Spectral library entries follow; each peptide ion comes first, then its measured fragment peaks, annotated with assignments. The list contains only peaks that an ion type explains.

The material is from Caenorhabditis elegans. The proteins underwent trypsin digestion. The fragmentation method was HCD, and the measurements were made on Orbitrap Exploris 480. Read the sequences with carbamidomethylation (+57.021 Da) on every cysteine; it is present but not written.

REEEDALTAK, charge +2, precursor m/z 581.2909
129.102 100 y1-H2O
130.086 49 y1-NH3
147.112 93 y1
218.149 73 y2
319.197 37 y3
472.719 40 b8++
503.324 52 y5
572.282 66 p-H2O++
659.262 62 b5
730.303 74 b6
843.381 87 b7
944.441 55 b8
How sure: confident

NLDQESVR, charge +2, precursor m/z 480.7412
158.092 2 y1-NH3
175.119 12 y1
187.109 2 int. SV
200.138 82 a2
201.122 8 int. LD-CO
211.107 6 b2-NH3
228.133 18 b2
229.116 2 int. LD
244.092 3 int. DQ
274.184 3 y2
300.656 3 y5-H2O++
326.134 3 b3-NH3
343.157 3 b3
344.194 1 y3-NH3
361.217 12 y3
373.133 2 int. DQE
423.720 2 y7++
471.734 2 p-H2O++
472.248 7 y4-H2O
490.260 11 y4
600.304 4 y5-H2O
601.290 7 y5-NH3
618.317 37 y5
715.338 2 y6-H2O
716.335 4 y6-NH3
733.343 100 y6
846.434 24 y7
How sure: confident

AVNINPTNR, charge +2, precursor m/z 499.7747
143.117 86 a2
171.112 43 b2
175.118 27 y1
199.107 5 int. PT
200.138 31 int. NI-CO
214.118 6 int. VN
228.133 17 int. NI
244.133 4 y4++
285.154 56 b3
289.158 3 y2
342.176 5 int. NIN
370.242 8 a4
390.207 3 y3
398.238 6 b4
469.250 4 y4-H2O
470.234 8 y4-NH3
487.260 78 y4
491.260 3 p-NH3++
584.270 9 y5-NH3
601.302 100 y5
714.387 33 y6
811.399 9 y7-NH3
828.429 76 y7
How sure: confident

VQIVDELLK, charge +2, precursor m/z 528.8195
129.102 17 y1-H2O
130.085 11 y1-NH3
147.113 14 y1
200.137 9 a2
211.107 30 b2-NH3
215.102 8 int. VD
228.133 83 b2
245.077 6 int. DE
260.197 11 y2
328.185 15 int. IVD
341.219 11 b3
344.146 5 int. VDE
358.160 11 int. DEL
373.277 7 y3
457.227 18 int. IVDE
470.277 23 y8-H2O++
502.317 8 y4
617.347 23 y5
716.414 49 y6
829.499 100 y7
940.533 22 y8-NH3
How sure: confident